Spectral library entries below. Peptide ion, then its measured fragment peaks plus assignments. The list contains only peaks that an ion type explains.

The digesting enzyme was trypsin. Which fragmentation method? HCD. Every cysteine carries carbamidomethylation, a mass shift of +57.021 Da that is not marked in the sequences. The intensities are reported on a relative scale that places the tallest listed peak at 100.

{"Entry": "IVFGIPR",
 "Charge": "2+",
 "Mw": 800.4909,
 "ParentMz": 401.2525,
 "mz": [175.119,185.165,213.159,255.145,272.171,385.257,442.276,589.345,688.412],
 "height": [4,43,11,20,10,2,25,100,16],
 "ion": ["y(1)","a(2)","b(2)","y(2)-17","y(2)","y(3)","y(4)","y(5)","y(6)"]}
Posterior probability: 99%